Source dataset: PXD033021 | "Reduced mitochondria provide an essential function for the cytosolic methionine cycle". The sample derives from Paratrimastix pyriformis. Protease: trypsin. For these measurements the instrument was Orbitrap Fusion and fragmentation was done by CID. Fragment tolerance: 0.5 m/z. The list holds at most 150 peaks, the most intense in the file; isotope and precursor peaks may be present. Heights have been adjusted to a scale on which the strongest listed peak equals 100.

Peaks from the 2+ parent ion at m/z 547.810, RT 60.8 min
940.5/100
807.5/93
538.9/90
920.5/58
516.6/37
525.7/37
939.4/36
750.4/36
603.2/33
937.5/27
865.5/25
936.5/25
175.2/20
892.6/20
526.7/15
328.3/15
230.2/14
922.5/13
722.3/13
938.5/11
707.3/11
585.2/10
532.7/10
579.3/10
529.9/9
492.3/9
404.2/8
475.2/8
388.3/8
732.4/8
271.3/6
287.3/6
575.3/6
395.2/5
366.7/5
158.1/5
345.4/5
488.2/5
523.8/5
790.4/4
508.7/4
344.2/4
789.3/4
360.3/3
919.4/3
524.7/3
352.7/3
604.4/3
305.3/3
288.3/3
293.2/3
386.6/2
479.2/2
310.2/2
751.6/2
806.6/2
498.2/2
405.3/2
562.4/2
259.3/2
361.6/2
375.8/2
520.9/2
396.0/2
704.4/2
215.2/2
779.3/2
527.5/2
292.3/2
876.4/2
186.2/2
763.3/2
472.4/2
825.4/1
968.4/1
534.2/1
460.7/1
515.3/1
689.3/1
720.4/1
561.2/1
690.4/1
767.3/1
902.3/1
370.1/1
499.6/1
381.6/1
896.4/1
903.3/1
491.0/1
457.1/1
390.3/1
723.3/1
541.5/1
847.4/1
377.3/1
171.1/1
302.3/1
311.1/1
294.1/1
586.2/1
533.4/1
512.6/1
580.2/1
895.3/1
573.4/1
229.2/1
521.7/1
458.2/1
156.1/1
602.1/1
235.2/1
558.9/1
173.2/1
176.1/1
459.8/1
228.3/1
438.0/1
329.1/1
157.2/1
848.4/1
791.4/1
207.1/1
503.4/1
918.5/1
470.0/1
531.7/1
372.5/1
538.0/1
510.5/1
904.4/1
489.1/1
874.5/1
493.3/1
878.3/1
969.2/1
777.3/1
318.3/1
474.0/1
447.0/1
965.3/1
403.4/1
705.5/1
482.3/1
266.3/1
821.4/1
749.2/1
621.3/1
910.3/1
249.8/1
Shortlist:
* [+229.1629]-GTQSFGLR	0.99
Formula: C45[13C]4H80N13[15N]O14
Theoretical neutral mass: 1093.6083 Da
Matched intensity: 48%
Backbone bonds with an ion: 7 of 7
From protein: Ribosomal protein L37 (PAPYR_5387, A0ABQ8UJ75)
Protein's organism: Paratrimastix pyriformis
Neutral mass: 1093.605 Da
Peak assignments: 158.1 = y1-NH3, 175.2 = y1, 259.3 = a1, 271.3 = y2-NH3, 287.3 = b1, 328.3 = y3-NH3, 360.3 = a2, 388.3 = b2, 475.2 = y4-NH3, 488.2 = a3, 492.3 = y4, 493.3 = y4 iso1, 498.2 = b3-H2O, 538.9 = precursor-H2O++, 562.4 = y5-NH3, 575.3 = a4, 579.3 = y5, 580.2 = y5 iso1, 585.2 = b4-H2O, 586.2 = b4-H2O iso1, 603.2 = b4, 604.4 = b4 iso1, 707.3 = y6, 722.3 = a5, 732.4 = b5-H2O, 750.4 = b5, 789.3 = b6-H2O, 807.5 = b6, 892.6 = a7, 920.5 = b7